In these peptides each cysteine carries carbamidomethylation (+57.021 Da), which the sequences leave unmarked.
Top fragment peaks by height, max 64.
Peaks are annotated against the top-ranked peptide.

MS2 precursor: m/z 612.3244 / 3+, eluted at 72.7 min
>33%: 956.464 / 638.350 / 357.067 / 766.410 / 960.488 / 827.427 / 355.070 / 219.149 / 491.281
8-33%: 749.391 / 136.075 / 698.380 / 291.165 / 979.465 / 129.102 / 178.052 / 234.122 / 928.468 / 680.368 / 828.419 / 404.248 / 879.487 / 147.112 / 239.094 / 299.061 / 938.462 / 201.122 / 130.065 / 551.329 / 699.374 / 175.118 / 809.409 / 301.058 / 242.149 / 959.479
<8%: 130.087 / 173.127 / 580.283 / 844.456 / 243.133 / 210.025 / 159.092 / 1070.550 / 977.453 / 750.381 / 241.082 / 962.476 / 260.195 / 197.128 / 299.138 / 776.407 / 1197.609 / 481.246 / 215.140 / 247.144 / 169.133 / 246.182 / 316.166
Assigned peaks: y1-H2O 129.102; y1-NH3 130.087; y1 147.112; internal SL-CO 173.127; internal SL 201.122; a2 215.140; internal LQ 242.149; b2 243.133; y3 291.165; y4 404.248; y5 491.281; b5-H2O 551.329; y6 638.350; b6-H2O 680.368; b6 698.380; y7 766.410; b7-H2O 809.409; b7 827.427; y15-H2O++ 844.456; y8 879.487; a8 928.468; b8-H2O 938.462; b8 956.464; b10 1197.609
Candidate: Q[Deamidated]IRGLEEELQFSLGSK (confidence 0.98)
Modified residues: deamidation on Q1 | Chemical formula: C80H131N21O28 | Monoisotopic mass: 1833.9472 Da | Share of listed intensity explained: 53% | Precursor neutral mass: 1833.951 Da | Order not shown by the fragments: Q1-I2, R3-E6, G14-S15

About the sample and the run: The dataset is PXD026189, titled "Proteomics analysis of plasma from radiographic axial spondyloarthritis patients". The sample was taken from Homo sapiens. Plasma depleted of six abundant proteins (Hu6 affinity cartridge), short SDS-PAGE migration, single band excised, trypsin digestion, label-free LC-MS/MS on Q Exactive HF. Sample conditions: material: depleted plasma; treatment: adalimumab; clinical group: axial spondyloarthritis, responder. The digesting enzyme was trypsin. Source instrument: Q Exactive HF.